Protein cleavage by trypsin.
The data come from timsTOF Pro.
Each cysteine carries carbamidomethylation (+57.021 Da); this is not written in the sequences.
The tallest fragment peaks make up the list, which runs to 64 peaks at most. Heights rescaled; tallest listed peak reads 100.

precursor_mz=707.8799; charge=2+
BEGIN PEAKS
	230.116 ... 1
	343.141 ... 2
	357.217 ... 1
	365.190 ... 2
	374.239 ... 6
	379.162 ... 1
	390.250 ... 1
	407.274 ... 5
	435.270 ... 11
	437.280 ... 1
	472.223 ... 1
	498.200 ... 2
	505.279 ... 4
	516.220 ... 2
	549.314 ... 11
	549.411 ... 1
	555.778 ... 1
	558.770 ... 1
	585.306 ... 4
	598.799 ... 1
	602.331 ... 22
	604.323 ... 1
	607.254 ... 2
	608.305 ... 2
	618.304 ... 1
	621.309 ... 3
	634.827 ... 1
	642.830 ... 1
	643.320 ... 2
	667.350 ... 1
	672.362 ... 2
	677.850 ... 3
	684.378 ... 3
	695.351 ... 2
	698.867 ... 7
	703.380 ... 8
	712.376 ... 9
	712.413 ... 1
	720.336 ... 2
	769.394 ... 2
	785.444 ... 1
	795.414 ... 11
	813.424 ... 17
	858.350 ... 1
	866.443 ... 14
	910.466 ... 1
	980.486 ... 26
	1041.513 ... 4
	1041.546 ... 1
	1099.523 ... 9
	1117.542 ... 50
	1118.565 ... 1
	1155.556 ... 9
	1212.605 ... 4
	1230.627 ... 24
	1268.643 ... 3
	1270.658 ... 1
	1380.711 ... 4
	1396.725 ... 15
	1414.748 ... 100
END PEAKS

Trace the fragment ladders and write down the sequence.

Precursor: m/z 707.8799; charge: 2+; neutral mass: 1413.745 Da.

y ladder from the C-terminus, baseline water + proton = 19.018:
y? 374.239: +355.221 = a stretch of undetermined residues
y? 505.279: +131.040 = M
y? 602.331: +97.052 = P
y? 703.380: +101.049 = T
y? 866.443: +163.063 = Y
y? 980.486: +114.043 = N
y? 1117.542: +137.056 = H
y? 1230.627: +113.085 = L/I
From the final y ion to the full peptide (MH+): 184.13 = perhaps A + L/I (order unknown)

The b ions, taken from the N-terminus, build up from a proton (1.007):
b? 435.270: +434.263 = a stretch of undetermined residues
b? 549.314: +114.044 = N
b? 712.376: +163.062 = Y
b? 813.424: +101.048 = T
b? 1041.513: +228.089 = perhaps M + P, or N + N (order unknown)
b? 1155.556: +114.043 = N
b? 1268.643: +113.087 = L/I
From the final b ion to the full peptide (MH+, water subtracted): 128.10 = K

Together the steps give {184.13}LHNYTPMNLK, with each open stretch written as its mass. L = Leu or Ile.

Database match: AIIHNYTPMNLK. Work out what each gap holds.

The gap of 184.13 is AI, calculated 184.121.
Peptide mass: 1413.744 Da (calculated).

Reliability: firm
Peak assignments: 343.141 = internal-PMN | 357.217 = y3-NH3 | 365.190 = internal-IHN | 374.239 = y3 | 379.162 = internal-NYT | 407.274 = a4 | 435.270 = b4 | 505.279 = y4 | 516.220 = internal-HNYT | 549.314 = b5 | 585.306 = y5-NH3 | 602.331 = y5 | 634.827 = b11^2+ | 672.362 = y11^2+ | 684.378 = a6 | 695.351 = b6-NH3 | 698.867 = parent-H2O^2+ | 703.380 = y6 | 712.376 = b6 | 795.414 = b7-H2O | 813.424 = b7 | 866.443 = y7 | 980.486 = y8 | 1041.513 = b9 | 1099.523 = y9-H2O | 1117.542 = y9 | 1155.556 = b10 | 1212.605 = y10-H2O | 1230.627 = y10 | 1268.643 = b11 | 1414.748 = parent